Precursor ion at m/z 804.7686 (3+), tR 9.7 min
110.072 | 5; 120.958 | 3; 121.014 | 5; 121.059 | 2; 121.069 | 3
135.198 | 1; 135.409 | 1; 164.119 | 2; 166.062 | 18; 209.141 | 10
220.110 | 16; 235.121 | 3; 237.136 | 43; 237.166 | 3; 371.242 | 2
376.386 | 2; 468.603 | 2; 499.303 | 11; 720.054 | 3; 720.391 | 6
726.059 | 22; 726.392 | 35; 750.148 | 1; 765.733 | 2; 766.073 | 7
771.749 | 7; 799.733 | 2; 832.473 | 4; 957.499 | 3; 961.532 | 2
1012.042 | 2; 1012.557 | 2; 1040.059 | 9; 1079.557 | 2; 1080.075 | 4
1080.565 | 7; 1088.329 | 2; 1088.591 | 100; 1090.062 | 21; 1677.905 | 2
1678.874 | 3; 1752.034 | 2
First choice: VHPGTQEVRPQIQAEKDQPVR, probability 90%
Molecular formula: C103H170N34O33; Calculated monoisotopic mass: 2411.2670 Da; Mass error: +7.0 ppm; Intensity explained: 68%; Cleavages seen: 6 of 20; From protein: FtsK gamma domain protein (DEACI_2087, A0A8S0X574); Stretches of unproven order: G4-E7, V8-D17, P19-R21
Marked peaks: y19^2 at 1088.591; b2 at 237.136; y19^3 M+1 at 726.392; y19^3 at 726.059; y4 at 499.303; a2 at 209.141; y18^2 at 1040.059; y20^3 at 771.749; immonium H at 110.072; y14^2 at 832.473; y19-NH3^2 at 1080.075; b17^2 at 957.499; int(HP) at 235.121; y3 at 371.242

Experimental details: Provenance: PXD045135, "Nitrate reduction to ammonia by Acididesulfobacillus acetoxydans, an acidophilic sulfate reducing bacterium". Sample from Acididesulfobacillus acetoxydans. Protein cleavage by trypsin. Spectra were recorded on Orbitrap Exploris 480 using HCD fragmentation.